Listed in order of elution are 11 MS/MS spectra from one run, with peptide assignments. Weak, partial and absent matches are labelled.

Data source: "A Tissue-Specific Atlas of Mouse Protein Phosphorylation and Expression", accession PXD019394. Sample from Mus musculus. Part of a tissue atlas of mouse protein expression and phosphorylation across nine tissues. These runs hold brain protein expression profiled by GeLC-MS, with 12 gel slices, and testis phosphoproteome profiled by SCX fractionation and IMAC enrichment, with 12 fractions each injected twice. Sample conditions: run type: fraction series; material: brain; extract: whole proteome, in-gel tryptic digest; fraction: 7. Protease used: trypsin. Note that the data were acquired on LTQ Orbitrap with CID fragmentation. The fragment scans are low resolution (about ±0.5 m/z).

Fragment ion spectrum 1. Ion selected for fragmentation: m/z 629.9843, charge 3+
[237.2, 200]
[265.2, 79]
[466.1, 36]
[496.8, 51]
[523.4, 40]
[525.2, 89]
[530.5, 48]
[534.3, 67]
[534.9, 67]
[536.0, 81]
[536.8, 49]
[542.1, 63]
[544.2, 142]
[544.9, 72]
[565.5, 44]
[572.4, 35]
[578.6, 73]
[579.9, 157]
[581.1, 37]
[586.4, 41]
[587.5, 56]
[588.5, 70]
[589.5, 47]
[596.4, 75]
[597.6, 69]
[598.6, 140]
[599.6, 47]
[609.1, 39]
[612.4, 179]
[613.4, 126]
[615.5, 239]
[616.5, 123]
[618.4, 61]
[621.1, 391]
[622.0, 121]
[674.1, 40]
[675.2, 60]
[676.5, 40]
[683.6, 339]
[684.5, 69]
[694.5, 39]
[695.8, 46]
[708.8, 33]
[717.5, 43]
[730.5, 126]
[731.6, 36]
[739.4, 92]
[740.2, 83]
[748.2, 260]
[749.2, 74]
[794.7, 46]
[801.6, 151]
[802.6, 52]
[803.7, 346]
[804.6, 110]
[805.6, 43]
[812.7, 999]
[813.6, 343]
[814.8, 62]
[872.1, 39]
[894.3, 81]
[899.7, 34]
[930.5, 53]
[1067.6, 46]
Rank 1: TYEEGLKHEAN(deam)NLQLK
Confidence: medium, 65%
Other possibilities: TYEEGLKHEANN(deam)LQLK [very low, 25%]; TYEEGLKHEANNLQ(deam)LK [very low, 5%]
The doubt is over which residue is modified.
Identified fragments under the best match: 237.2 (a2); 265.2 (b2); 466.1 (y8(2+)); 523.4 (b4); 525.2 (y9-H2O(2+)); 534.3 (y9(2+)); 579.9 (b10(2+)); 598.6 (y10(2+)); 615.5 (y5); 616.5 (y5 M+1); 683.6 (y12(2+)); 694.5 (b12(2+)); 730.5 (y6); 731.6 (y6 M+1); 748.2 (y13(2+)); 801.6 (y7); 802.6 (y7 M+1); 803.7 (y14-H2O(2+)); 812.7 (y14(2+)); 894.3 (y15(2+)); 930.5 (y8); 1067.6 (y9)

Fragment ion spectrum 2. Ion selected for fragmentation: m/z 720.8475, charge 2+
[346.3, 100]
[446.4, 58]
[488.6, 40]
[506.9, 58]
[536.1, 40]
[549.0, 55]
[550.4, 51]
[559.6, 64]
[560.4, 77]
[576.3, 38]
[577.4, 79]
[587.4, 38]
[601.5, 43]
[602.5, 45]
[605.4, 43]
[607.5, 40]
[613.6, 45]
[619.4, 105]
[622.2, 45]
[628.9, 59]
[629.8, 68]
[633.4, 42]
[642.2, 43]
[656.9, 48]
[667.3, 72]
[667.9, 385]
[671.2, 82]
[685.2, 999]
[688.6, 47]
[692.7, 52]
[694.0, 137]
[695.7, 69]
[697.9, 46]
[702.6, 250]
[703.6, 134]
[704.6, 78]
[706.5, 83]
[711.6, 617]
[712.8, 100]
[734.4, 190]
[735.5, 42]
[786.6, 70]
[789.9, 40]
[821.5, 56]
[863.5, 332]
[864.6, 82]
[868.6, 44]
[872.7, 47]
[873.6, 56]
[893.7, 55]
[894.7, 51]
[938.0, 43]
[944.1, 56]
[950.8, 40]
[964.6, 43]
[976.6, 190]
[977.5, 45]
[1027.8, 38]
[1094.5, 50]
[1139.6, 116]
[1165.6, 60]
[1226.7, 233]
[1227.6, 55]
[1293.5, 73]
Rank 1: VNSYIEDC(cam)IAQK isolated at M+1
Confidence: high, 99%
Identified fragments: 346.3 (y3); 446.4 (b4-H2O); 560.4 (b5-NH3); 577.4 (b5); 619.4 (y5); 671.2 (y11(2+)); 706.5 (b6); 711.6 (prec-H2O(2+)); 734.4 (y6); 735.5 (y6 M+1); 821.5 (b7); 863.5 (y7); 864.6 (y7 M+1); 976.6 (y8); 977.5 (y8 M+1); 1094.5 (b9); 1139.6 (y9); 1165.6 (b10); 1226.7 (y10); 1227.6 (y10 M+1); 1293.5 (b11)

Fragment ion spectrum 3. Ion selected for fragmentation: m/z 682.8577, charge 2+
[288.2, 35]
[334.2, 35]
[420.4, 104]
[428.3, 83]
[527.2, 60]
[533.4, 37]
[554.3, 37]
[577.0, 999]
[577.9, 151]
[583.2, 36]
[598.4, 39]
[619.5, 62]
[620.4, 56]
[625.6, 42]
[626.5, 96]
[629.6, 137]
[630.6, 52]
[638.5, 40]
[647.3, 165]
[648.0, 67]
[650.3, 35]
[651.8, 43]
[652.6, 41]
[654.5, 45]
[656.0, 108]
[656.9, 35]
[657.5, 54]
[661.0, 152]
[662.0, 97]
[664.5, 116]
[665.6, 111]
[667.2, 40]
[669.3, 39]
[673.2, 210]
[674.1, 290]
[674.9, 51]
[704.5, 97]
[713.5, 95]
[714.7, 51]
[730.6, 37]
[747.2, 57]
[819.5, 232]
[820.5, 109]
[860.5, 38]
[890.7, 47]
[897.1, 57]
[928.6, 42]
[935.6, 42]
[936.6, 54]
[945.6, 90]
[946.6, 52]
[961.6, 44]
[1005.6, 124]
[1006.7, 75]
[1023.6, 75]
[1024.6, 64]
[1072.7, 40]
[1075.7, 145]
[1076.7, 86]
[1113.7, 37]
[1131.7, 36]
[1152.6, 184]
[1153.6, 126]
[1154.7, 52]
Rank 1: IVFE(cam)DGNISVSK
Confidence: fairly high, 85%
Identified fragments: 420.4 (y4); 533.4 (y5); 577.0 (y10(2+)); 626.5 (y11(2+)); 647.3 (y6); 674.1 (prec-H2O(2+)); 704.5 (y7); 819.5 (y8); 820.5 (y8 M+1); 928.6 (b8-NH3); 945.6 (b8); 946.6 (b8 M+1); 1005.6 (y9); 1006.7 (y9 M+1); 1113.7 (b10-H2O); 1131.7 (b10); 1152.6 (y10); 1153.6 (y10 M+1)

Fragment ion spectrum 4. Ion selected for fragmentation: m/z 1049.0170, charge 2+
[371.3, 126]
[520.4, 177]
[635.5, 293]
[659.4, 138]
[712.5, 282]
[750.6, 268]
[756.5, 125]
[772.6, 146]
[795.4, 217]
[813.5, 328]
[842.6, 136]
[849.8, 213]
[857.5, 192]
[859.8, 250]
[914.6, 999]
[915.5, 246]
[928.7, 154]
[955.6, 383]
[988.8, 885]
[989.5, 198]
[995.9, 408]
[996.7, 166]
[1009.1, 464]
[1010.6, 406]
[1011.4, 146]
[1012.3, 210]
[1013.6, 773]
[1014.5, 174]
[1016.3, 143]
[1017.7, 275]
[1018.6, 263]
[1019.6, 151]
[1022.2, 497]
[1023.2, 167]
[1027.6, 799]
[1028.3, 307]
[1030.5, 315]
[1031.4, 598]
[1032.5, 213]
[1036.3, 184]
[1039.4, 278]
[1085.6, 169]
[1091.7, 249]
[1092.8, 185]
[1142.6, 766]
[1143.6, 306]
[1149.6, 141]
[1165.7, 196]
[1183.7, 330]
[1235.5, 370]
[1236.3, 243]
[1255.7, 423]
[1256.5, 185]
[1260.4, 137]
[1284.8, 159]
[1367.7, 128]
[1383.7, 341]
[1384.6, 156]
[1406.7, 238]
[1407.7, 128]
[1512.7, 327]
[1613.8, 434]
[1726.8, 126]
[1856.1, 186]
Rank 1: IQEITEQLDITTSE(cam)YEK
Confidence: very low, 35%
Other possibilities: IQEITEQLDITTSEYE(cam)K [very low, 35%]
The doubt is over which residue is modified.
Identified fragments under the best match: 371.3 (b3); 712.5 (y5); 795.4 (y6-H2O); 813.5 (y6); 842.6 (b7); 914.6 (y7); 915.5 (y7 M+1); 928.7 (y15(2+)); 955.6 (b8); 1027.6 (y8); 1142.6 (y9); 1143.6 (y9 M+1); 1165.7 (b10-H2O); 1183.7 (b10); 1255.7 (y10); 1256.5 (y10 M+1); 1284.8 (b11); 1367.7 (b12-H2O); 1383.7 (y11); 1384.6 (y11 M+1); 1512.7 (y12); 1613.8 (y13); 1726.8 (y14); 1856.1 (y15)

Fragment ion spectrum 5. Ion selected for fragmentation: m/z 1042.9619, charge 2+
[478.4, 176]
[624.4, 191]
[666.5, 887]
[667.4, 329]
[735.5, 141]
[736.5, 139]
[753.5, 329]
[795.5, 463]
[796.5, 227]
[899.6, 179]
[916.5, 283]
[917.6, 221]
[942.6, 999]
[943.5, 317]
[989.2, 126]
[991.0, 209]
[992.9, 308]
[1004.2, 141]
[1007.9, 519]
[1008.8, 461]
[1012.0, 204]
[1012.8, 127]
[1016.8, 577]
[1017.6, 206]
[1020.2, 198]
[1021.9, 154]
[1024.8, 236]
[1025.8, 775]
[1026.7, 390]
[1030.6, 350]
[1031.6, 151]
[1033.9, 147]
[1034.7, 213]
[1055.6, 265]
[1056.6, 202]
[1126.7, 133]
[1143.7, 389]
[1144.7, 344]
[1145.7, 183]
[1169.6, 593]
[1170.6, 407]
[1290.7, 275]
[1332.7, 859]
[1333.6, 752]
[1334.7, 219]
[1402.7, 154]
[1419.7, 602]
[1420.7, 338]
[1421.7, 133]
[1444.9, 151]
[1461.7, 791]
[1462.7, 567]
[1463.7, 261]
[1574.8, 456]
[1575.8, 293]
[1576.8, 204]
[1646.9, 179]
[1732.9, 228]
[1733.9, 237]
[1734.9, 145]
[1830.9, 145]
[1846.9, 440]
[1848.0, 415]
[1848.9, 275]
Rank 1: THNSALEYNIFEGMEC(pam)R
Confidence: medium, 70%
Identified fragments: 478.4 (y3); 624.4 (b6); 666.5 (y5); 667.4 (y5 M+1); 735.5 (b7-H2O); 753.5 (b7); 795.5 (y6); 796.5 (y6 M+1); 916.5 (b8); 942.6 (y7); 943.5 (y7 M+1); 992.9 (y16(2+)); 1030.6 (b9); 1031.6 (b9 M+1); 1033.9 (prec-H2O(2+)); 1055.6 (y8); 1056.6 (y8 M+1); 1126.7 (b10-NH3); 1143.7 (b10); 1144.7 (b10 M+1); 1169.6 (y9); 1170.6 (y9 M+1); 1290.7 (b11); 1332.7 (y10); 1333.6 (y10 M+1); 1402.7 (b12-NH3); 1419.7 (b12); 1420.7 (b12 M+1); 1461.7 (y11); 1462.7 (y11 M+1); 1574.8 (y12); 1575.8 (y12 M+1); 1732.9 (y14); 1733.9 (y14 M+1); 1846.9 (y15); 1848.0 (y15 M+1)

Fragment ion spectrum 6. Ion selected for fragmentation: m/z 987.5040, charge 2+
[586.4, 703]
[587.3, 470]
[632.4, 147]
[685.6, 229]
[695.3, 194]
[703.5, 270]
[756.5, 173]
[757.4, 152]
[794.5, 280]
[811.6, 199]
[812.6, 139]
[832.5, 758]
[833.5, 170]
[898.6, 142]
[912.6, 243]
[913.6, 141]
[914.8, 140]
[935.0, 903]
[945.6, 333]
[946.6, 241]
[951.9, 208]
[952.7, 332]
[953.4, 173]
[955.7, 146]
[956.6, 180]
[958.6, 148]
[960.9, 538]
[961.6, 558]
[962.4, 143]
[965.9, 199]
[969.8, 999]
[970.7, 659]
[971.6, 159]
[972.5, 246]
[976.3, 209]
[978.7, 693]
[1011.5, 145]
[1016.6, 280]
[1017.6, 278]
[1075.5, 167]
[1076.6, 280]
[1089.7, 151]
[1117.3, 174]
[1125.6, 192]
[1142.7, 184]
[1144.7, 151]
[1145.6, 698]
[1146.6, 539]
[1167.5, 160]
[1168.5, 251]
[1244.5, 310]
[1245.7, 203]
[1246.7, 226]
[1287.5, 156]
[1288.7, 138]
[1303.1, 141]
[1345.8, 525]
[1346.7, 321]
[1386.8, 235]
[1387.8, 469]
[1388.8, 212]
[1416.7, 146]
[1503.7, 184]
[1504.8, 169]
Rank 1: QTLQSATVEAIEAD(cam)EAIK
Confidence: low, 45%
Other possibilities: QTLQSATVEAIEADE(cam)AIK [very low, 25%]
The doubt is over which residue is modified.
Identified fragments under the best match: 632.4 (y5); 703.5 (y6); 811.6 (b8-H2O); 832.5 (y7); 833.5 (y7 M+1); 945.6 (y8); 946.6 (y8 M+1); 958.6 (b9); 978.7 (prec-H2O(2+)); 1011.5 (b10-H2O); 1016.6 (y9); 1125.6 (b11-NH3); 1142.7 (b11); 1145.6 (y10); 1146.6 (y10 M+1); 1244.5 (y11); 1245.7 (y11 M+1); 1345.8 (y12); 1346.7 (y12 M+1); 1416.7 (y13); 1503.7 (y14); 1504.8 (y14 M+1)

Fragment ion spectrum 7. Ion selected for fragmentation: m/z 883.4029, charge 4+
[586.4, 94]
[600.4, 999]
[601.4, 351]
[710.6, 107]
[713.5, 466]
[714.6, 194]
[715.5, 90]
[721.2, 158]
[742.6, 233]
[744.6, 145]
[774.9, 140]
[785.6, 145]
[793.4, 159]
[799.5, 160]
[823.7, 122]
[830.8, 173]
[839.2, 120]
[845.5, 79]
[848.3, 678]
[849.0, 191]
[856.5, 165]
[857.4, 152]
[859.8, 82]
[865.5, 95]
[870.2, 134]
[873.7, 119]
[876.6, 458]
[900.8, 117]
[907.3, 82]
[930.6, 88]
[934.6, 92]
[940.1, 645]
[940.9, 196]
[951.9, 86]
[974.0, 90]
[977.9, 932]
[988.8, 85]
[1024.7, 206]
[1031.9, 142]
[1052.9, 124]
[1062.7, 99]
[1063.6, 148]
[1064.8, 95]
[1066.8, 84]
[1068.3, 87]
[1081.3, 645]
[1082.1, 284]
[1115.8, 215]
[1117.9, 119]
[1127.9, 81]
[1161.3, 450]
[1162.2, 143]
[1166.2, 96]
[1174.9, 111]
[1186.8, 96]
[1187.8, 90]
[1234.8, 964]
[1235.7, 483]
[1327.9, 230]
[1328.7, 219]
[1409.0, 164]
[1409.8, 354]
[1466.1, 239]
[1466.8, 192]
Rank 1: NREEFEMVFDGEPEHTN(deam)VC(cam)FWYIPQSLR
Confidence: medium, 75%
Other possibilities: N(deam)REEFEMVFDGEPEHTNVC(cam)FWYIPQSLR [very low, 15%]
The doubt is over which residue is modified.
Identified fragments under the best match: 600.4 (y5); 601.4 (y5 M+1); 713.5 (y6); 714.6 (y6 M+1); 742.6 (b12(2+)); 876.6 (y7); 940.1 (b22(3+)); 977.9 (b23(3+)); 1024.7 (y16(2+)); 1031.9 (b17(2+)); 1062.7 (y8); 1117.9 (y18(2+)); 1161.3 (b19(2+)); 1409.8 (b22(2+)); 1466.1 (b23(2+))

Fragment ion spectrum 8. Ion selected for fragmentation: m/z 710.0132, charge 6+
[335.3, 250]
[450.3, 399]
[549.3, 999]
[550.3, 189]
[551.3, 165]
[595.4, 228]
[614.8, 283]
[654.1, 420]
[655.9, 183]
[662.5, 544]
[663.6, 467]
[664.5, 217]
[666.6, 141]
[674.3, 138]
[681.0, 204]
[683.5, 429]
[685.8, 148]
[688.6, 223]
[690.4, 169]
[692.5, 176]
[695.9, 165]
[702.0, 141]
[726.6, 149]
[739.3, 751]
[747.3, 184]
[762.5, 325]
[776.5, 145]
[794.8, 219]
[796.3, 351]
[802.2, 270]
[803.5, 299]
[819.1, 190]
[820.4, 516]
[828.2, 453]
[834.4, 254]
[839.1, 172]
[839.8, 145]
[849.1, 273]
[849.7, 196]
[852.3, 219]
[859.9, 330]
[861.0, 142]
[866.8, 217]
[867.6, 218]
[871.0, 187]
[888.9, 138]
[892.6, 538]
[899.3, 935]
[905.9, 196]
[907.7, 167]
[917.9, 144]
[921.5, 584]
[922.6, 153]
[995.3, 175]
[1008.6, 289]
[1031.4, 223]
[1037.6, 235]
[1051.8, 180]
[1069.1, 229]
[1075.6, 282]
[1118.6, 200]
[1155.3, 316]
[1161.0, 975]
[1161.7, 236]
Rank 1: VLDFHHPHQLLEGMEGFNLELSDHPESLEQILVDC(cam)R isolated at M+1
Confidence: medium, 65%
Other possibilities: VLDFHHPHQ(deam)LLEGMEGFNLELSDHPESLEQILVDC(cam)R [very low, 10%]; VLDFHHPHQLLEGMEGFN(deam)LELSDHPESLEQILVDC(cam)R [very low, 10%]
Either deamidation, or the instrument picked a heavier isotope.
Identified fragments under the best match: 335.3 (y2); 450.3 (y3); 549.3 (y4); 550.3 (y4 M+1); 662.5 (y5); 739.3 (b19(3+)); 762.5 (b13(2+)); 828.2 (b14(2+)); 849.1 (b22(3+)); 892.6 (b15(2+)); 1051.8 (b18(2+)); 1161.0 (b30(3+))

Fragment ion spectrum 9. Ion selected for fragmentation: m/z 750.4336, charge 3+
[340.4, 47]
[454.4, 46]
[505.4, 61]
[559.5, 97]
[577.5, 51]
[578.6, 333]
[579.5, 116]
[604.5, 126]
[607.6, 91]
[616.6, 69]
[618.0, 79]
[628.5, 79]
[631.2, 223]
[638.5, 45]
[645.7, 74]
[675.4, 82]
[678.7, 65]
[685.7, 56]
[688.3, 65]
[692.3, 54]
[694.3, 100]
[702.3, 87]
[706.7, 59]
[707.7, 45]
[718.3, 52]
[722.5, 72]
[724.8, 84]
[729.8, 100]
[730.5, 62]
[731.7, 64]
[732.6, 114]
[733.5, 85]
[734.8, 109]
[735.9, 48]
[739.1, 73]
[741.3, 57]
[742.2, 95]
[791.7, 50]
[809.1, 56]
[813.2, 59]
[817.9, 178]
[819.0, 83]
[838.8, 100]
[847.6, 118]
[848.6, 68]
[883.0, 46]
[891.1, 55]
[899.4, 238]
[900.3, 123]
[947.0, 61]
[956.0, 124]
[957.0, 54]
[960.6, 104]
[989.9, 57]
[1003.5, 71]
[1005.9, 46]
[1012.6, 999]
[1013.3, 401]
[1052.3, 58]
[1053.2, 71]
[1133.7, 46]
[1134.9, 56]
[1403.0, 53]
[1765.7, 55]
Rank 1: IILLYIFLKN(deam)GITEENLNK
Confidence: fairly high, 90%
Identified fragments: 340.4 (b3); 559.5 (b9(2+)); 616.6 (b5); 631.2 (y11(2+)); 645.7 (b11(2+)); 675.4 (y17(3+)); 678.7 (y12-H2O(2+)); 702.3 (b12(2+)); 729.8 (b6); 817.9 (y14(2+)); 847.6 (y7); 848.6 (y7 M+1); 899.4 (y15(2+)); 956.0 (y16(2+)); 960.6 (y8); 989.9 (b8); 1012.6 (y17(2+)); 1052.3 (b18(2+)); 1403.0 (b12)

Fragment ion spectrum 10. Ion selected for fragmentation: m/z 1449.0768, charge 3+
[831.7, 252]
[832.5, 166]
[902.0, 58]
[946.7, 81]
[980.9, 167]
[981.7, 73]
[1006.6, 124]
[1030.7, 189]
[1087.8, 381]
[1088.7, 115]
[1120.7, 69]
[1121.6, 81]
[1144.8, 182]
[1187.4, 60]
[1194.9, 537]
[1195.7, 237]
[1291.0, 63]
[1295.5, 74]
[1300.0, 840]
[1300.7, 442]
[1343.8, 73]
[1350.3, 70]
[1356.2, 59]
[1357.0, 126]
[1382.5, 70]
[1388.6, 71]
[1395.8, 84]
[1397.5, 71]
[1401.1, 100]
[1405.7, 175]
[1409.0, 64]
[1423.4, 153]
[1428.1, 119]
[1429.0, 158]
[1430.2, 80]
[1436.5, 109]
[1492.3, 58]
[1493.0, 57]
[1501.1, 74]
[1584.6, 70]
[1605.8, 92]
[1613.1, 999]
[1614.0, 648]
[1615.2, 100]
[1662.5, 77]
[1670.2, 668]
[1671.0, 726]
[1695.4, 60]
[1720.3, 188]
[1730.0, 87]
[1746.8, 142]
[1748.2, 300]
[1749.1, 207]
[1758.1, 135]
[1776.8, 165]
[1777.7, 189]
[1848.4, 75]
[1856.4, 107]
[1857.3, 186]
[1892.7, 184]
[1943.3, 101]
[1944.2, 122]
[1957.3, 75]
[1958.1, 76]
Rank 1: LALYTAC(cam)GGVNPQQC(cam)LPITLDVGTEN(deam)EELLKDPLYIGLR
Confidence: fairly high, 90%
Identified fragments: 831.7 (y7); 832.5 (y7 M+1); 902.0 (y15(2+)); 946.7 (y8); 980.9 (y17(2+)); 1006.6 (b10); 1030.7 (y18(2+)); 1087.8 (y19(2+)); 1120.7 (b11); 1144.8 (y20(2+)); 1194.9 (y21(2+)); 1300.0 (y23(2+)); 1300.7 (y11); 1350.3 (y36(3+)); 1357.0 (y24(2+)); 1501.1 (y26(2+)); 1605.8 (a15); 1613.1 (y28(2+)); 1670.2 (y29(2+)); 1720.3 (y30(2+)); 1746.8 (b16); 1748.2 (y31(2+)); 1758.1 (b32(2+)); 1776.8 (y32(2+)); 1857.3 (y33(2+)); 1892.7 (y34(2+)); 1943.3 (y35(2+))

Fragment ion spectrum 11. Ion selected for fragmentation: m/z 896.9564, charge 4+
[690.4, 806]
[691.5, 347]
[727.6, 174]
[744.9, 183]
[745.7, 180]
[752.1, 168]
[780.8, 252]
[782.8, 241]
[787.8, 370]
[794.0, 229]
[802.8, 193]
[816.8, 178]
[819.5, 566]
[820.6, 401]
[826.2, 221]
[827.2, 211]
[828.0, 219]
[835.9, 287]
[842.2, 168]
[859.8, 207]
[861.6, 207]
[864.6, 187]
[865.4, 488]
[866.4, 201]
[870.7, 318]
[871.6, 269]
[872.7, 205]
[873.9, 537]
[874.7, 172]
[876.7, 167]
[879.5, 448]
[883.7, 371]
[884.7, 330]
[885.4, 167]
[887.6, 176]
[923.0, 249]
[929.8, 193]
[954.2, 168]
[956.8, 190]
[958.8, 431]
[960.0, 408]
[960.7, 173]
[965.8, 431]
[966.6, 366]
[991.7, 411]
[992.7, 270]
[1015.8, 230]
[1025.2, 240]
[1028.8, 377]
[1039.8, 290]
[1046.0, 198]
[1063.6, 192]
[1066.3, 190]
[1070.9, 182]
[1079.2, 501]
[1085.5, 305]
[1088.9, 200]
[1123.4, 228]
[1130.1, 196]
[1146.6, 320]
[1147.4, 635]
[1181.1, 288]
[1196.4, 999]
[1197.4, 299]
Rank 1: VKVENHYDFQDIASVVALTQTYATAEPFIDAK isolated at M+1
Confidence: low, 50%
Other possibilities: VKVEN(deam)HYDFQDIASVVALTQTYATAEPFIDAK [very low, 25%]; VKVENHYDFQ(deam)DIASVVALTQTYATAEPFIDAK [very low, 10%]
Identified fragments under the best match: 690.4 (y6); 691.5 (y6 M+1); 819.5 (y7); 865.4 (b23(3+)); 870.7 (y16(2+) or b7); 958.8 (b17(2+)); 965.8 (b26(3+)); 991.7 (y9); 992.7 (y9 M+1)